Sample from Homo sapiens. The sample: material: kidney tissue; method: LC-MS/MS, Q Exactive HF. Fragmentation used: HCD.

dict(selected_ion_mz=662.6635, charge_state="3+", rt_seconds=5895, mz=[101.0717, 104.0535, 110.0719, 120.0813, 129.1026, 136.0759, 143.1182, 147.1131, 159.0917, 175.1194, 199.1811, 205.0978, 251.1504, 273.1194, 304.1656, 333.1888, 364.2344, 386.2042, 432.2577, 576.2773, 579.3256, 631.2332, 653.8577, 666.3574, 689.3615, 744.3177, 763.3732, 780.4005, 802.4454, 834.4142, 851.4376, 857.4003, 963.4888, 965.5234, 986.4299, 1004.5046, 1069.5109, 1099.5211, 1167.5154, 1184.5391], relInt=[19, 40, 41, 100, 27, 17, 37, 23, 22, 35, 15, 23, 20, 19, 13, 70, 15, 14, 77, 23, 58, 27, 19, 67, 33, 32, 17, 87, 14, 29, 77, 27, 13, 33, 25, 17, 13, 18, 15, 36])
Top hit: FGVSGQLIDSMANSFVGTR
Probability correct: 99%
Mass error: +0.5 ppm; Bonds covered: 14 of 18; Measured neutral mass: 1984.969 Da
Assigned peaks: [(101.07, "imm. Q"), (104.05, "imm. M"), (120.08, "imm. F"), (175.12, "y1+"), (205.10, "b2+"), (273.12, "int(SGQ)"), (304.17, "b3+"), (333.19, "y3+"), (386.20, "int(SGQL)"), (432.26, "y4+"), (576.28, "b6+"), (579.33, "y5+"), (666.36, "y6+"), (689.36, "b7+"), (763.37, "y7-NH3+"), (780.40, "y7+"), (802.45, "b8+"), (834.41, "y8-NH3+"), (851.44, "y8+"), (1004.50, "b10+"), (1069.51, "y10+"), (1167.52, "y11-NH3+"), (1184.54, "y11+")]